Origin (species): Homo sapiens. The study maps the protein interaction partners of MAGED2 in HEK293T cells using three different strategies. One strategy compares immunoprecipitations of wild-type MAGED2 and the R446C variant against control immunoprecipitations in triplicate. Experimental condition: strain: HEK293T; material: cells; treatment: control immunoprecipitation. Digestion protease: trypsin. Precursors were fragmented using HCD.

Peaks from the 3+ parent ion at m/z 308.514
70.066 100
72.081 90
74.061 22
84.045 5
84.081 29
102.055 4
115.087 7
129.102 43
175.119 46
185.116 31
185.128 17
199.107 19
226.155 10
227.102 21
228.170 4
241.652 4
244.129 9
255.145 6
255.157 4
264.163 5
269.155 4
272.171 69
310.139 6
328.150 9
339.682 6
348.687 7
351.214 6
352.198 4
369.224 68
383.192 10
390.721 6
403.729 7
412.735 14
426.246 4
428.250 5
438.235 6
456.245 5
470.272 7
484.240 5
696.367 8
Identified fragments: 175.119 (y1), 272.171 (y2), 369.224 (y3), 185.116 (y3^2), 470.272 (y4), 696.367 (y6), 348.687 (y6^2), 412.735 (y7^2), 228.170 (b2), 255.145 (y2-17), 351.214 (y3-18), 352.198 (y3-17), 339.682 (y6-18^2), 403.729 (y7-18^2), 269.155 (b5-18^2), 199.107 (internal-TP), 226.155 (internal-KP), 227.102 (internal-PE), 310.139 (internal-PET-18), 328.150 (internal-PET), 456.245 (internal-KPET), 70.066 (imm P), 72.081 (imm V), 74.061 (imm T), 84.045 (imm E-18), 84.081 (imm K-17), 102.055 (imm E)
Sequences that fit:
1) VKPETPPR: firm
Modifications: none | Monoisotopic mass: 922.5236 Da | Cleavages seen: 6 of 7 | Source protein: Serine/arginine repetitive matrix protein 2 (SRRM2, Q9UQ35) | Taxon: Homo sapiens | Precursor neutral mass: 922.520 Da